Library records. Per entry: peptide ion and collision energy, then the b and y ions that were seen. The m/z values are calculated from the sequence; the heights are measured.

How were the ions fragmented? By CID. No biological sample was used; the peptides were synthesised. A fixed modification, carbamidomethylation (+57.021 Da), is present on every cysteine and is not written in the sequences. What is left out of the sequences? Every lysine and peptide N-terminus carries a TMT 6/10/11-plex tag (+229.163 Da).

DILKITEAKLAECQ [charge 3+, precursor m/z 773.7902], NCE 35
307.107 2 y2
345.197 13 b1
458.281 5 b2
464.815 24 b4^2
507.187 5 y4
521.357 19 b5^2
571.365 15 b3
589.308 2 y8^2
620.271 2 y5
636.402 34 b7^2
639.832 1 y9^2
671.921 100 b8^2
696.374 2 y10^2
850.550 23 b9^2
875.003 9 y11^2
907.092 17 b10^2
928.623 12 b4
931.545 9 y12^2
942.610 30 b11^2
977.529 7 y6
988.087 22 y13^2
1007.132 28 b12^2
1041.707 4 b5
1048.566 14 y7
1087.147 3 b13^2
1177.608 6 y8
1271.797 1 b7
1278.656 7 y9
1342.835 2 b8
1391.740 5 y10

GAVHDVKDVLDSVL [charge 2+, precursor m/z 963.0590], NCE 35
358.229 6 b2
457.297 13 b3
583.358 8 b7^2
594.356 7 b4
640.872 41 b8^2
690.406 14 b9^2
709.383 42 b5
746.948 13 b10^2
760.409 1 y7
784.448 2 y12^2
804.461 100 b11^2
808.451 6 b6
819.967 1 y13^2
847.978 20 b12^2
897.512 65 b13^2
1117.667 5 y8
1165.709 2 b7
1216.735 26 y9
1280.736 6 b8
1331.762 7 y10
1379.805 1 b9
1468.821 7 y11
1567.889 1 y12

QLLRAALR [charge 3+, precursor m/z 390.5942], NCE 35
175.119 32 y1
215.642 1 y4^2
288.203 9 y2
293.693 4 y5^2
350.235 4 y6^2
358.229 32 b1
359.240 26 y3
370.753 87 b4^2
406.271 8 b5^2
406.777 15 y7^2
430.277 64 y4
441.790 77 b6^2
471.313 73 b2
498.332 100 b7^2
584.397 17 b3
586.378 1 y5
882.572 3 b6

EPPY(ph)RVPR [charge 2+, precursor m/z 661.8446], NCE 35
272.172 5 y2
359.213 83 b1
371.240 2 y3
434.215 6 y6^2
456.266 3 b2
476.728 2 b5^2
482.742 36 y7^2
526.262 4 b6^2
527.341 1 y4
574.789 2 b7^2
770.371 2 y5
867.424 12 y6
952.449 2 b5
964.476 100 y7
1051.517 4 b6
1148.570 2 b7

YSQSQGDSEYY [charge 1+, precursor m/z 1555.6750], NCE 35
480.266 2 b2
608.324 9 b3
695.356 8 b4
823.415 16 b5
880.436 7 b6
995.463 100 b7
1082.495 14 b8
1163.449 2 y10
1211.538 56 b9
1374.601 57 b10

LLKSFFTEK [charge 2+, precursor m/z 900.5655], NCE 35
343.254 24 b1
376.276 71 y1
377.221 13 y4^2
450.755 2 y5^2
456.338 20 b2
505.318 22 y2
524.352 4 b5^2
597.886 5 b6^2
606.366 39 y3
648.410 9 b7^2
672.900 21 y7^2
712.931 35 b8^2
729.442 71 y8^2
753.434 47 y4
813.596 100 b3
987.535 89 y6
1047.697 25 b5
1194.765 35 b6
1295.813 21 b7
1344.793 36 y7
1424.855 62 b8
1457.877 31 y8

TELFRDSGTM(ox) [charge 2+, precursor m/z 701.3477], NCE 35
267.101 2 y2
324.122 2 y3
331.218 8 b1
411.154 3 y4
415.179 1 y7^2
438.761 12 b5^2
460.260 36 b2
496.274 100 b6^2
526.181 13 y5
539.790 7 b7^2
568.301 7 b8^2
573.345 14 b3
618.825 32 b9^2
682.282 4 y6
720.413 11 b4
829.351 7 y7
876.514 3 b5
942.435 16 y8
991.541 10 b6
1071.478 7 y9
1078.573 1 b7
1236.642 4 b9

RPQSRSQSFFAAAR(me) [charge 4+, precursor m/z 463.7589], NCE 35
166.108 2 y3^2
189.135 30 y1
193.639 6 b1^2
201.627 1 y4^2
242.166 3 b2^2
260.172 9 y2
275.161 5 y5^2
285.510 14 b5^3
306.195 6 b3^2
314.521 18 b6^3
331.209 49 y3
348.695 3 y6^2
349.711 5 b4^2
357.207 14 b7^3
385.540 8 y10^3
386.271 42 b1
392.211 10 y7^2
402.246 89 y4
414.551 15 y11^3
427.762 26 b5^2
435.240 80 b9^3
456.240 41 y8^2
471.278 10 b6^2
483.324 8 b2
484.263 33 b10^3
489.588 8 y13^3
499.756 6 y9^2
507.942 40 b11^3
531.621 100 b12^3
535.307 10 b7^2
549.314 86 y5
555.300 63 b13^3
577.807 12 y10^2
578.823 11 b8^2
611.383 3 b3
621.323 11 y11^2
652.357 16 b9^2
685.352 3 y12^2
696.383 17 y6
698.415 7 b4
725.891 11 b10^2
733.879 16 y13^2
761.410 25 b11^2
783.415 14 y7
796.928 33 b12^2
832.447 3 b13^2
911.473 2 y8

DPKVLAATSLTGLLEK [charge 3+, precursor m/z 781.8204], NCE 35
345.197 31 b1
376.276 31 y1
400.258 3 b3^2
449.792 11 b4^2
505.318 64 y2
506.334 42 b5^2
541.852 42 b6^2
577.371 45 b7^2
618.402 81 y3
627.895 50 b8^2
631.382 1 y10^2
666.900 3 y11^2
671.411 70 b9^2
723.442 1 y12^2
727.953 60 b10^2
731.486 38 y4
788.508 41 y5
799.508 5 b3
806.987 65 b12^2
863.529 100 b13^2
889.556 64 y6
898.576 3 b4
920.071 69 b14^2
951.606 1 y14^2
984.593 39 b15^2
1000.132 66 y15^2
1002.640 19 y7
1011.660 3 b5
1082.697 5 b6
1089.672 18 y8
1153.734 4 b7
1190.719 10 y9
1254.782 3 b8
1261.756 7 y10
1332.794 5 y11
1341.814 1 b9
1445.878 2 y12
1454.898 1 b10

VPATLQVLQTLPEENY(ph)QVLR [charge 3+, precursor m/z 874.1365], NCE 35
288.203 1 y2
329.239 4 b1
387.271 2 y3
497.328 2 b3
515.330 3 y4
598.376 4 b4
614.274 27 y9^2
670.816 16 y10^2
711.460 4 b5
721.340 5 y11^2
758.360 6 y5
785.369 5 y12^2
839.519 13 b6
841.911 24 y13^2
938.587 12 b7
1001.445 3 y7
1051.671 16 b8
1098.059 1 y18^2
1130.488 2 y8
1146.585 1 y19^2
1179.730 6 b9
1227.541 100 y9
1280.778 4 b10
1340.625 10 y10
1393.862 9 b11
1441.672 3 y11

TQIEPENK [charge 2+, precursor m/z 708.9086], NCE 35
331.218 11 b1
358.711 2 y4^2
376.276 14 y1
459.276 29 b2
490.319 29 y2
572.361 32 b3
619.361 9 y3
701.403 100 b4
716.414 70 y4
798.456 2 b5
845.457 31 y5
927.498 17 b6
958.541 22 y6
1041.541 8 b7
1086.599 10 y7

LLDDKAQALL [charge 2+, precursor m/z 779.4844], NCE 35
343.254 6 b1
456.338 3 b2
522.329 4 b5^2
551.819 1 y8^2
557.847 7 b6^2
571.365 19 b3
608.361 3 y9^2
621.877 23 b7^2
657.395 84 b8^2
686.392 24 b4
713.937 100 b9^2
872.577 16 y6
987.604 15 y7
1102.631 4 y8
1114.687 1 b6
1215.715 7 y9